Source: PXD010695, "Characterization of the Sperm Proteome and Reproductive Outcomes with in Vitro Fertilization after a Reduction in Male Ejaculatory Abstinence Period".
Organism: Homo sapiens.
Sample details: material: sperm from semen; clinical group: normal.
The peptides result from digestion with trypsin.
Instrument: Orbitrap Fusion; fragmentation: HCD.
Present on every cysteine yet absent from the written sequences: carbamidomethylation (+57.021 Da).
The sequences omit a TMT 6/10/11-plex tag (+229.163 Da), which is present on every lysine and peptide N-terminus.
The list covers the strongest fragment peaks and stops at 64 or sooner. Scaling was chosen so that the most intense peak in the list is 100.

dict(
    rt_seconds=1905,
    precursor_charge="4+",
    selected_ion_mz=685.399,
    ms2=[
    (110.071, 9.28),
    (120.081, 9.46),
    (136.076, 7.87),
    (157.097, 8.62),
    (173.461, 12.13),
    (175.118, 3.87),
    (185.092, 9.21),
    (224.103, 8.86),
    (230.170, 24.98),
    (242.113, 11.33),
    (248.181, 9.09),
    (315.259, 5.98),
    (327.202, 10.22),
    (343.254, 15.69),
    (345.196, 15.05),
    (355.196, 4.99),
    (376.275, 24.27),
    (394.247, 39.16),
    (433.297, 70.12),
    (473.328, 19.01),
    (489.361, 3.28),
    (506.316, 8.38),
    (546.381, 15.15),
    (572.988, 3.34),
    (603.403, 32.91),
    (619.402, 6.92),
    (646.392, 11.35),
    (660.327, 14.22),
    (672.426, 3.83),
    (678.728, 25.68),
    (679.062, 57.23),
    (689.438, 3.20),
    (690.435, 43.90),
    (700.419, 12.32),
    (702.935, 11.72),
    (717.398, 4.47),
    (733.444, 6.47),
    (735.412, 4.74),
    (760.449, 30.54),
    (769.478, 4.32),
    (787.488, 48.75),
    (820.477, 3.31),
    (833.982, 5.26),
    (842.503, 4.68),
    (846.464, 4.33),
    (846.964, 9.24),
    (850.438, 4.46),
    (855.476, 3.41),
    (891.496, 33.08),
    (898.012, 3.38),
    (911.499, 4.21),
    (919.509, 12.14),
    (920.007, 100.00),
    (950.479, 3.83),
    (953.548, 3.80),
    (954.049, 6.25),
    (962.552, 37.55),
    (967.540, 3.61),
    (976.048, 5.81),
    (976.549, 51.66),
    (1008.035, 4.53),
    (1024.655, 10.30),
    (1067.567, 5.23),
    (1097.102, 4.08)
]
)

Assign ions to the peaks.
[(120.081, "immonium F"), (136.076, "immonium Y"), (157.097, "PS-CO internal"), (185.092, "PS internal"), (224.103, "PSG-H2O internal"), (230.170, "cleaved tag"), (242.113, "PSG internal"), (315.259, "a1+"), (343.254, "b1+"), (355.196, "GLPS internal"), (376.275, "y1+"), (394.247, "y6++"), (433.297, "y2+"), (506.316, "b2+"), (546.381, "y3+"), (603.403, "y4+"), (619.402, "b3+"), (646.392, "b7++"), (672.426, "y5-H2O+"), (690.435, "y5+"), (700.419, "NKLD internal"), (702.935, "b8++"), (733.444, "b4+"), (760.449, "b9++"), (769.478, "y6-H2O+"), (787.488, "y6+"), (820.477, "b5+"), (833.982, "b10++"), (891.496, "b11++"), (911.499, "b12-NH3++"), (920.007, "b12++"), (967.540, "b13-H2O++"), (976.549, "b13++"), (1097.102, "b16++")]

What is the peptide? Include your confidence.
1. LYLNSNKLDFDGLPSGIGK - secure

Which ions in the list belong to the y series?
y1, y2, y3, y4, y5 and y6.